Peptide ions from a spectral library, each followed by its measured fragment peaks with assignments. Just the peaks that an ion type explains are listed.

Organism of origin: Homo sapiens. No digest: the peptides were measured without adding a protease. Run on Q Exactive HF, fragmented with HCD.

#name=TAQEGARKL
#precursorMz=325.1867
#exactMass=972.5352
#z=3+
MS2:
74.061  100% = a1
84.045  54% = E-H2O immonium
84.081  45% = K-NH3 immonium
86.097  54% = L/I immonium
101.071  30% = Q immonium
102.056  8% = E immonium
129.066  5% = internal GA
132.102  9% = y1
145.097  89% = a2
155.082  9% = b2-H2O
173.092  24% = b2
200.103  29% = internal AQ
230.114  4% = internal QE-CO
240.098  4% = internal QE-H2O
258.109  3% = internal QE
272.682  10% = y5 2+
328.198  12% = y6-H2O 2+
392.228  47% = y7-H2O 2+
392.720  51% = y7-NH3 2+
401.232  5% = y7 2+
413.263  5% = internal GARK
436.752  17% = y8 2+
544.357  30% = y5
655.390  4% = y6-H2O
673.400  29% = y6
END
Assignment confidence: confident, 99%

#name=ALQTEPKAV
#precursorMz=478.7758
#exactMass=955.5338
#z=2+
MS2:
70.066  26% = P immonium
72.082  61% = V immonium
74.061  5% = T immonium
84.045  20% = E-H2O immonium
84.081  40% = K-NH3 immonium
86.097  72% = L/I immonium
101.071  49% = Q immonium
102.055  16% = E immonium
118.087  40% = y1
157.134  100% = a2
185.129  35% = b2
189.124  8% = y2
200.140  5% = internal KA
226.155  51% = internal PK
242.150  6% = internal LQ
297.192  9% = internal PKA
313.188  4% = b3
317.219  6% = y3
377.708  23% = y7-H2O 2+
414.271  52% = y4
525.305  4% = y5-H2O
644.362  11% = y6
755.398  7% = y7-NH3
772.424  5% = y7
END
Assignment confidence: confident, 99%

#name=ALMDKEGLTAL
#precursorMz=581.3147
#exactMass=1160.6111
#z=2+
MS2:
84.045  5% = E-H2O immonium
84.081  28% = K-NH3 immonium
86.097  95% = L/I immonium
102.056  3% = E immonium
104.053  19% = M immonium
132.102  39% = y1
145.097  8% = internal TA-CO
157.134  100% = a2
173.092  17% = internal TA
185.129  46% = b2
203.139  26% = y2
244.130  3% = internal DK
304.187  2% = y3
428.250  2% = internal KEGL
431.197  2% = b4
504.212  3% = internal MDKE
688.334  2% = b6
731.434  4% = y7
745.356  4% = b7
846.460  5% = y8
858.439  4% = b8
941.477  4% = b9-H2O
959.485  6% = b9
977.498  13% = y9
END
Assignment confidence: confident, 99%

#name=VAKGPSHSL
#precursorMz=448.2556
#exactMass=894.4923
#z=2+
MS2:
70.066  55% = P immonium
72.082  52% = V immonium
84.081  100% = K-NH3 immonium
86.097  18% = L/I immonium
110.072  15% = H immonium
132.102  4% = y1
143.118  32% = a2
171.113  25% = b2
201.124  4% = y2-H2O
219.134  13% = y2
339.190  7% = b7 2+
354.196  6% = y7-H2O 2+
354.687  5% = y7-NH3 2+
356.194  5% = y3
356.230  4% = b4
363.201  20% = y7 2+
379.173  6% = internal GPSH
382.706  3% = b8 2+
389.715  4% = y8-H2O 2+
398.720  14% = y8 2+
439.249  4% = precursor-H2O 2+
540.279  4% = y5
579.288  6% = y6-H2O
597.300  23% = y6
725.395  10% = y7
796.433  6% = y8
END
Assignment confidence: confident, 99%

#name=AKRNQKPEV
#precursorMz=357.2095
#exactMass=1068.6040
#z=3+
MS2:
84.045  12% = E-H2O immonium
84.081  58% = K-NH3 immonium
102.055  10% = E immonium
118.087  100% = y1
183.113  12% = b2-NH3
229.119  17% = y2-H2O
344.182  18% = y3
355.208  11% = b6-NH3 2+
363.723  35% = b6 2+
412.250  17% = b7 2+
435.744  24% = y7 2+
467.766  10% = b8-H2O 2+
468.258  13% = b8-NH3 2+
476.768  40% = b8 2+
491.279  9% = y8-NH3 2+
499.791  38% = y8 2+
598.342  16% = b5
726.437  24% = b6
END
Assignment confidence: confident, 99%